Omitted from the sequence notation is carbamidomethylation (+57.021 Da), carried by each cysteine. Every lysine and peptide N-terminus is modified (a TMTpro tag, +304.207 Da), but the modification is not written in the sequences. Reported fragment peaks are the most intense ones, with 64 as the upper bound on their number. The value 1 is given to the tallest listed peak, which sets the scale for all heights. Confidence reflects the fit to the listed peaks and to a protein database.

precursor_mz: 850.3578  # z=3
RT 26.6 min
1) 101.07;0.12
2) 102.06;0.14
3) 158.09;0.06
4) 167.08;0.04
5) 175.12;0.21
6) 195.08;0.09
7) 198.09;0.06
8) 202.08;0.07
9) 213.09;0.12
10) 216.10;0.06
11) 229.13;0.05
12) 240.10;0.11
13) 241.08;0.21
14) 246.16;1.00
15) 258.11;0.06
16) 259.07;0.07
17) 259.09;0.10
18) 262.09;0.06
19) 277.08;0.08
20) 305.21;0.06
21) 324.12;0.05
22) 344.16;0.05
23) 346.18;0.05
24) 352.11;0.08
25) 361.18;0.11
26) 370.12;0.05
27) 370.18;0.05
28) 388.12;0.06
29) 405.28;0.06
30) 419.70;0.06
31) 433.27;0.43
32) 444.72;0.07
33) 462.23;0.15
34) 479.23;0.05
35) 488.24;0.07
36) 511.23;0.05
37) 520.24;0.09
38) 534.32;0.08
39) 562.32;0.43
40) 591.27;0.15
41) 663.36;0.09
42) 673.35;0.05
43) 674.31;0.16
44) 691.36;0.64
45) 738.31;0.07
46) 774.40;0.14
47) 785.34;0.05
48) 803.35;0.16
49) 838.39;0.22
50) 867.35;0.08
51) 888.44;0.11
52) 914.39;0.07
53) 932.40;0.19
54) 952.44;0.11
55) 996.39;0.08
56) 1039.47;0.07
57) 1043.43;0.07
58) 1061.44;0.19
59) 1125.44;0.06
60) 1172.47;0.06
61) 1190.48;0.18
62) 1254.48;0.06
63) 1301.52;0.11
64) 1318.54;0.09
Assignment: QEEM(ox)NSQQEEEEM(ox)ETDAR
ID confidence: confident, 99%
PTMs: oxidation on M4 and oxidation on M13
Formula: C92[13C]7H158N26[15N]2O46S2
Explained intensity: 83%
Bond coverage: 16 of 17
Protein: Splicing factor 3B subunit 2 (SF3B2, Q13435)
Protein's organism: Homo sapiens
Measured neutral mass: 2548.052 Da
Order taken from the database: none
Labelled peaks:
* 175.12 = y(1)+
* 246.16 = y(2)+
* 361.18 = y(3)+
* 462.23 = y(4)+
* 591.27 = y(5)+
* 738.31 = y(6)+
* 867.35 = y(7)+
* 996.39 = y(8)+
* 1125.44 = y(9)+
* 1254.48 = y(10)+
* 433.27 = b(1)+
* 562.32 = b(2)+
* 691.36 = b(3)+
* 838.39 = b(4)+
* 952.44 = b(5)+
* 1039.47 = b(6)+
* 158.09 = y(1)-NH3+
* 229.13 = y(2)-NH3+
* 344.16 = y(3)-NH3+
* 674.31 = y(6)-CH4SO+
* 803.35 = y(7)-CH4SO+
* 932.40 = y(8)-CH4SO+
* 1061.44 = y(9)-CH4SO+
* 1190.48 = y(10)-CH4SO+
* 1318.54 = y(11)-CH4SO+
* 673.35 = b(3)-H2O+
* 774.40 = b(4)-CH4SO+
* 888.44 = b(5)-CH4SO+
* 405.28 = a(1)+
* 534.32 = a(2)+
* 663.36 = a(3)+
* 198.09 = SQ-H2O internal
* 202.08 = NS internal
* 216.10 = SQ internal
* 240.10 = QE-H2O internal
* 241.08 = EE-H2O internal
* 258.11 = QE internal
* 259.07 = EM(ox)-H2O internal
* 259.09 = EE internal
* 262.09 = M(ox)N internal
* 277.08 = EM(ox) internal
* 101.07 = immonium Q
* 102.06 = immonium E
* 305.21 = cleaved tag

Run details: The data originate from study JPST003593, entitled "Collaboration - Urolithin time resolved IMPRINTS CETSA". The sample originates from Homo sapiens. Protease used: trypsin. Fragmentation by HCD; spectra measured on Q Exactive.